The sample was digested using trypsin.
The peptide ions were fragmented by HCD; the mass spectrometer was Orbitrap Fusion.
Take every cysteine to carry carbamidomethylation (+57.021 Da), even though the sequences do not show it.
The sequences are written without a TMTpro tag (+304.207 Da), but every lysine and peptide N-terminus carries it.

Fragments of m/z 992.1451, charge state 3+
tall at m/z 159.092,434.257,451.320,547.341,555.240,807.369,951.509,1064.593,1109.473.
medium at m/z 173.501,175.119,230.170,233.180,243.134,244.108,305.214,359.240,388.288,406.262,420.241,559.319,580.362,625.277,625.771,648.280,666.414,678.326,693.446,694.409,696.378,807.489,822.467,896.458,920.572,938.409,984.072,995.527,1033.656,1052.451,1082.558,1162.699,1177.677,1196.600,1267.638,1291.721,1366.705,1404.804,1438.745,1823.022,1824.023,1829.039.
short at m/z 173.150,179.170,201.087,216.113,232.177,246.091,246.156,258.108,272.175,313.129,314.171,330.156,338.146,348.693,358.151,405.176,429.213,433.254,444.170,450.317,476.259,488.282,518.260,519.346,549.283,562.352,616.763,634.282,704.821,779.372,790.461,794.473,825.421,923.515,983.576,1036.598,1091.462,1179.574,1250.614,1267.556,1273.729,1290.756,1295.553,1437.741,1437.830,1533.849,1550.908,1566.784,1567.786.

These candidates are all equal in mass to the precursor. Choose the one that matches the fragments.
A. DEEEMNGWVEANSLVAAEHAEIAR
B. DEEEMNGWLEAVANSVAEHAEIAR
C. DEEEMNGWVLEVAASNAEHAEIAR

B.

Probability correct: 99%
Peak identities: Imm-W at 159.092, b7 at 1109.473, b4 at 807.369, y12 at 1267.638, cleaved tag at 305.214, y8 at 896.458, b5 at 938.409, y6 at 696.378, y11 at 1196.600, b3 at 678.326, b6 at 1052.451, y10 at 1082.558, y5 at 559.319, y1 at 175.119, y13 at 1366.705, b1 at 420.241, y3 at 359.240, y9 at 995.527, y14 M+1 at 1438.745, b8 at 1295.553, y7 at 825.421, y14 at 1437.741, internal-LEA at 314.171, b2 at 549.283, a8 at 1267.556, y4 at 488.282, internal-AEH at 338.146, y15 M+1 at 1567.786, b7-H2O at 1091.462, y2 at 246.156, y15 at 1566.784, y6++ at 348.693, y12-NH3 at 1250.614, y11-NH3 at 1179.574, a4 at 779.372, internal-NGW at 358.151, internal-WLE at 429.213
Likely also present: ELFQELLNLEK, 2+, precursor 992.58. Ions: y1 at 451.320, b2 at 547.341, y2 at 580.362, y3 at 693.446, b3 at 694.409, y4 at 807.489, b4 at 822.467, y5 at 920.572, b5 at 951.509, y6 at 1033.656, b6 at 1064.593, y7 at 1162.699, b7 at 1177.677, y8 at 1290.756, b8 at 1291.721, b9 at 1404.804, y9 at 1437.830, b10 at 1533.849, y10 at 1550.908